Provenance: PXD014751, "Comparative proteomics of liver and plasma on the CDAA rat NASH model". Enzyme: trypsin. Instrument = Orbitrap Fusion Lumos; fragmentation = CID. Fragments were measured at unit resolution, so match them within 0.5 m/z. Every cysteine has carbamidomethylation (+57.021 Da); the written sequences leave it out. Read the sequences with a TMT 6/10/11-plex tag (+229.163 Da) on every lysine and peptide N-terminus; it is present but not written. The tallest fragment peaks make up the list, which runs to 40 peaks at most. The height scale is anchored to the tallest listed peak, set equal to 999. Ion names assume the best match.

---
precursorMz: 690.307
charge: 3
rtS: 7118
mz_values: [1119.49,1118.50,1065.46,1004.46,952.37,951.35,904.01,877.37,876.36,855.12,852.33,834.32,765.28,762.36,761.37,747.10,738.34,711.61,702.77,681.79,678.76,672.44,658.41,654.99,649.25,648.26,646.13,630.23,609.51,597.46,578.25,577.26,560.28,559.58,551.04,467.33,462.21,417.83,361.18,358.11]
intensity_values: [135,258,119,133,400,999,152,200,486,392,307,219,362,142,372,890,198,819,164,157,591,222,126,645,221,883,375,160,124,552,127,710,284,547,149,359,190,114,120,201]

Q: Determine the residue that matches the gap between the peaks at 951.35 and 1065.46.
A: The two peaks differ by 114.11; this matches asparagine (N), residue mass 114.04.

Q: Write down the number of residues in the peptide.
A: A total of 16 residues.

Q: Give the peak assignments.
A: 361.18 y3 | 462.21 y4 | 577.26 y5 | 648.26 y6 | 761.37 y7 | 876.36 y8 | 1004.46 y9 | 1118.50 y10 | 559.58 y10 2+ | 609.51 y11 2+ | 765.28 b4 | 852.33 b5 | 951.35 b6 | 1065.46 b7 | 597.46 b8 2+ | 654.99 b9 2+ | 711.61 b10 2+ | 747.10 b11 2+ | 855.12 b13 2+ | 630.23 y6-H2O | 834.32 b5-H2O | 578.25 y5 isotope | 649.25 y6 isotope | 762.36 y7 isotope | 877.37 y8 isotope | 952.37 b6 isotope | 1119.49 y10 isotope

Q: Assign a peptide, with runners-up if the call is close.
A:
1. CEDMSVNQDLADTDAR (confidence 99%)